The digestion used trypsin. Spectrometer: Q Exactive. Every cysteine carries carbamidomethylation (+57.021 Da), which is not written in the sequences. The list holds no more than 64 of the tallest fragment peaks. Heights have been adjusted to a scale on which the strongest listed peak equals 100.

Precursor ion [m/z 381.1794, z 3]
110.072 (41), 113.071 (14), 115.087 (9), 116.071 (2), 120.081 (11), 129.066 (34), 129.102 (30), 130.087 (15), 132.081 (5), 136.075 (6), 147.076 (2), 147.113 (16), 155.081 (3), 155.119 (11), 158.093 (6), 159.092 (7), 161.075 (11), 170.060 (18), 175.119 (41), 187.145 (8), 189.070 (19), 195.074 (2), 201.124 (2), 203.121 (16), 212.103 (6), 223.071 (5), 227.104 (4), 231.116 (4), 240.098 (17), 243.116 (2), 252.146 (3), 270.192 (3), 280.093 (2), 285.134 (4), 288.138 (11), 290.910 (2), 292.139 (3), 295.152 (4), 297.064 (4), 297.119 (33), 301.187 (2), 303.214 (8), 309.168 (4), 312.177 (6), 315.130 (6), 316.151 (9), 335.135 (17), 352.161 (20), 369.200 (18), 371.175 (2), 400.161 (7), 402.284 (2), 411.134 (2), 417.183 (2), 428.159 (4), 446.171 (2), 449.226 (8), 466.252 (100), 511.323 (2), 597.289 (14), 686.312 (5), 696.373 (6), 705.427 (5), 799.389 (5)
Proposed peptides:
* EQGMVMPGHR, probability 0.99
Monoisotopic mass: 1140.5168 Da
Matched intensity: 53%
Bond coverage: 7 of 9
Order taken from the database: E1-G3
Matched peaks:
| m/z | ion |
|---|---|
| 466.252 | y4 |
| 175.119 | y1 |
| 110.072 | H immonium |
| 297.119 | b3-H2O |
| 189.070 | internal-GM |
| 369.200 | y3 |
| 240.098 | b2-H2O |
| 203.121 | internal-MV-CO |
| 597.289 | y5 |
| 161.075 | internal-GM-CO |
| 288.138 | internal-GMV |
| 449.226 | y4-NH3 |
| 158.093 | y1-NH3 |
| 315.130 | b3 |
| 312.177 | y2 |
| 231.116 | internal-MV |
| 295.152 | y2-NH3 |
| 428.159 | b4-H2O |
| 155.081 | internal-PG |
| 292.139 | internal-PGH |
| 446.171 | b4 |